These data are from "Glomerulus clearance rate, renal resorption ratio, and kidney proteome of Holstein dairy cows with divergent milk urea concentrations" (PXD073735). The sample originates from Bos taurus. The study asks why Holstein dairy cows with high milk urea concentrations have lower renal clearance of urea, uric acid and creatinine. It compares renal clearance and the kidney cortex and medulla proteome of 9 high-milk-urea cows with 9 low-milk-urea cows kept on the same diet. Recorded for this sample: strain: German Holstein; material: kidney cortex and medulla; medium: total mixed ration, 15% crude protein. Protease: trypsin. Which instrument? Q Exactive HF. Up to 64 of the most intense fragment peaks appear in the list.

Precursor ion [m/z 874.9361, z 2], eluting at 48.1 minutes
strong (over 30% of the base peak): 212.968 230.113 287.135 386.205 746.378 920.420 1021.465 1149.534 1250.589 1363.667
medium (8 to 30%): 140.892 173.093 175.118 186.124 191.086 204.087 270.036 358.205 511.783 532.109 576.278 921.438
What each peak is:
- 175.118: y1
- 576.278: y5
- 746.378: y7
- 920.420: y8
- 1021.465: y9
- 1149.534: y10
- 1250.589: y11
- 1363.667: y12
- 173.093: b2
- 287.135: b3
- 386.205: b4
- 230.113: int. TQ
Possible peptides:
- TANVLTQTC[+71.0371]GLQTGDR | near certain, 99%
PTMs: propionamide on C9 | Bonds covered: 10 of 15 | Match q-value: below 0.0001 | Measured neutral mass: 1747.858 Da | Order not fixed by the main ion series: T1-A2, G10-L11, Q12-D15